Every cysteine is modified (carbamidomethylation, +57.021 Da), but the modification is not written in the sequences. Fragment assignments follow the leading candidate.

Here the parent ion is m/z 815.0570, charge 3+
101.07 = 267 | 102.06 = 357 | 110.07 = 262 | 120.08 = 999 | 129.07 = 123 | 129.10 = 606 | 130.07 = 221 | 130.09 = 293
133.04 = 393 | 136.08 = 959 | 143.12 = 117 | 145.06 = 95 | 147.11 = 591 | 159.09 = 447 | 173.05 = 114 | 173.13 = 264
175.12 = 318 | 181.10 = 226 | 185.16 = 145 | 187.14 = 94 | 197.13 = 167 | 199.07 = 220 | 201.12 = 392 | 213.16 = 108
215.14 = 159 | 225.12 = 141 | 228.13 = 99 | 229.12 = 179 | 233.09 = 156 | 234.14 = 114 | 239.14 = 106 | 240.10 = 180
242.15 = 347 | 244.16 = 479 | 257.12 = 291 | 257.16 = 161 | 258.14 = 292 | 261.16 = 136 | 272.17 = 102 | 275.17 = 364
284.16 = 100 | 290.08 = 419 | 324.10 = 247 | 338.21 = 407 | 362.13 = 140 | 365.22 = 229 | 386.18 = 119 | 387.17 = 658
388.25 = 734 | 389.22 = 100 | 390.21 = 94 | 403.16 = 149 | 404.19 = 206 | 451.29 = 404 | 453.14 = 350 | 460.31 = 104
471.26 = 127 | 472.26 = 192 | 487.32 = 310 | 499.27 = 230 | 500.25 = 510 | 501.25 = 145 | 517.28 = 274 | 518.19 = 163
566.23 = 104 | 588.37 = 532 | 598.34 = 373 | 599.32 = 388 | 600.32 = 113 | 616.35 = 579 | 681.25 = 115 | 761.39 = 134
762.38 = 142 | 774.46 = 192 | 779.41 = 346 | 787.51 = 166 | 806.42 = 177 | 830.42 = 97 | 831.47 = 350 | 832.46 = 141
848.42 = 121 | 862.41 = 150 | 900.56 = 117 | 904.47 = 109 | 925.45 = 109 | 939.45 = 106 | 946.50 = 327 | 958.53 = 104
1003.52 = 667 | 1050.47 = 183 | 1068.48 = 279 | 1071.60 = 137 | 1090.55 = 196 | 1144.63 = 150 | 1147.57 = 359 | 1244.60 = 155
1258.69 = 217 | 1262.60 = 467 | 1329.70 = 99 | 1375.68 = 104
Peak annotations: a_1 (101.07), imm. E (102.06), imm. F (120.08), y_1-18 (129.10), y_1-17 (130.09), imm. C(cam) (133.04), imm. Y (136.08), internal GS (145.06), y_1 (147.11), imm. W (159.09), internal DG (173.05), internal TV-28 (173.13), internal LV-28 (185.16), internal TV (201.12), internal LV (213.16), internal ID (229.12), b_2-17 (240.10), internal LQ (242.15), y_4(2+) (244.16), b_2 (257.12), y_2-18 (257.16), y_2-17 (258.14), internal FL (261.16), y_2 (275.17), internal CE (290.08), internal YC (324.10), b_3-18 (386.18), b_3-17 (387.17), y_3 (388.25), internal QFL (389.22), internal CEI (403.16), b_3 (404.19), internal YCE (453.14), y_4 (487.32), b_4-18 (499.27), b_4-17 (500.25), b_4 (517.28), internal CEID (518.19), internal YCEI (566.23), y_5 (588.37), b_5-17 (599.32), b_5 (616.35), b_6-18 (761.39), b_6-17 (762.38), y_6 (774.46), b_6 (779.41), y_7 (831.47), b_7 (939.45), y_8 (946.50), y_9 (1003.52), b_8-18 (1050.47), b_8 (1068.48), y_10 (1090.55), y_11 (1147.57), y_12-18 (1244.60), y_12 (1262.60), y_13 (1375.68)
Best candidate: QQFLVYCEIDGSGN[+0.9840]GWTVLQK, confident, 99%
Modified residues: deamidation on N14
Formula: C109H163N27O35S
Calculated monoisotopic mass: 2442.1526 Da
Precursor error: -1.4 ppm
Matched intensity: 72%
Bonds covered: 19 of 20
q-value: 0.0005
Protein: Fibrinogen gamma chain (Fgg, Q8VCM7)

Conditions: Origin (species): Mus musculus. Recorded for this sample: genotype: wild type; material: lung; extract: integral membrane fraction (carbonate-extracted); time: adult. Digestion protease: trypsin.